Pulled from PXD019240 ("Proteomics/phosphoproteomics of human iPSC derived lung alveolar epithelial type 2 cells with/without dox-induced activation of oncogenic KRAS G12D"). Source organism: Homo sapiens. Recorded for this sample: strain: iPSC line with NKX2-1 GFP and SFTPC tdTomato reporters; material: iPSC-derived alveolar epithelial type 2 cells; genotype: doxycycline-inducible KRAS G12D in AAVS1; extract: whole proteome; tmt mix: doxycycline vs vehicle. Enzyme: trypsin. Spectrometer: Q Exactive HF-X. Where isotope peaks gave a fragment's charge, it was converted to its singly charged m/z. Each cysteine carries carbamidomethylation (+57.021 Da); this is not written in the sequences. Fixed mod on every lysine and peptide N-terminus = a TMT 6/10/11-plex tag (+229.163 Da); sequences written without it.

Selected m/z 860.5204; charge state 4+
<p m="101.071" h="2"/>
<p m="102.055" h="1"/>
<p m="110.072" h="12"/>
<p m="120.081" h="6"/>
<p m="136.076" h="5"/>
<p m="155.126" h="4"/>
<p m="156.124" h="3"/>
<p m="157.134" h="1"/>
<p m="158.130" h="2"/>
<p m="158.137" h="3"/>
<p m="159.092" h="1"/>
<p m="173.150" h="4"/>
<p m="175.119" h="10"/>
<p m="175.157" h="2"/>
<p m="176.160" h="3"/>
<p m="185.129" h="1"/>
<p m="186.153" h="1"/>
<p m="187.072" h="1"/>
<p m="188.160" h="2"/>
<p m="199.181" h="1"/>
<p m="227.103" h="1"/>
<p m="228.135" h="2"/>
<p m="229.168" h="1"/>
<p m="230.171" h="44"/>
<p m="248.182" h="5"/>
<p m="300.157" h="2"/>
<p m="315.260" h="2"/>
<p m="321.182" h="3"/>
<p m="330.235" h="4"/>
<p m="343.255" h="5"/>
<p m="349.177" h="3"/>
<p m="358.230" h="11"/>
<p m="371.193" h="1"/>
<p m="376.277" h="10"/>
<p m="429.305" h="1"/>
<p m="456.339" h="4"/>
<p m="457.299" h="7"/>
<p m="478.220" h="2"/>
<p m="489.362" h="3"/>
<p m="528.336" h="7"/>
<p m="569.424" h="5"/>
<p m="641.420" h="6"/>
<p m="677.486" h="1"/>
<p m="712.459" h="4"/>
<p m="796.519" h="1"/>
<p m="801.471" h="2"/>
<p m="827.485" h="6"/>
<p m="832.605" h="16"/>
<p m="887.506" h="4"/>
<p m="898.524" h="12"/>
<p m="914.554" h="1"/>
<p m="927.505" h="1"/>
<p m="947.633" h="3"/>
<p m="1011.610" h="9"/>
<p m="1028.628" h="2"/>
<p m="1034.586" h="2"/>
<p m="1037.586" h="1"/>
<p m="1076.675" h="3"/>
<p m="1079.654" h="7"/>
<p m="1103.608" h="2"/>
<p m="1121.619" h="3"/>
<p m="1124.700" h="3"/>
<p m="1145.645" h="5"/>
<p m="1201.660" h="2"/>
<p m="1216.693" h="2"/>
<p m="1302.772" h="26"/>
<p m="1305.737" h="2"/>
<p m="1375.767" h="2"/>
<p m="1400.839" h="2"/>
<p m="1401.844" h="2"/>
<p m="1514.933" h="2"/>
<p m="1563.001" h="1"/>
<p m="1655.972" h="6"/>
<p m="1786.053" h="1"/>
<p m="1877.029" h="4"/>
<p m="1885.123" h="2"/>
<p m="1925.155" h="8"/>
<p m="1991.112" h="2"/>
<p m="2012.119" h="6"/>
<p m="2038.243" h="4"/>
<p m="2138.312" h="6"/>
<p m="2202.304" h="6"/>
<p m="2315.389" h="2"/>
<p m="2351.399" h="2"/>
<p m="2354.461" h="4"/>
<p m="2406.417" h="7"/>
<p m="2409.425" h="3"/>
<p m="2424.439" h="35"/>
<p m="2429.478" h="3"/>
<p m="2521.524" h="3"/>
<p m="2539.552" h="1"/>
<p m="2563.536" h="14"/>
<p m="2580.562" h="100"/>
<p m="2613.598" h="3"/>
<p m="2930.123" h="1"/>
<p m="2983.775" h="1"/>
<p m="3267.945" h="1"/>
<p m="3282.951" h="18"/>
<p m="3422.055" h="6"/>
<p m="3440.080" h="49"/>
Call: QVALADAILINKTDLVPEEDVKK
Estimated confidence: very high, 99%
Modifications: only the fixed ones; Chemical formula: C144[13C]16H272N32[15N]4O45; Monoisotopic mass: 3438.0520 Da; Precursor mass error: +0.1 ppm; Matched intensity: 33%
Fragment assignments:
101.071: Imm-Q
102.055: Imm-E
230.171: cleaved tag
300.157: int LAD
330.235: a1
358.230: b1
371.193: int ALAD
376.277: y1
429.305: a2
457.299: b2
528.336: b3
641.420: b4
712.459: b5
827.485: b6
832.605: y3
898.524: b7
927.505: int PEEDVK
947.633: y4
1011.610: b8
1076.675: y5
1124.700: b9
1302.772: y7
1401.844: y8
1514.933: y9
1925.155: b14
2038.243: b15
2202.304: y13
2315.389: y14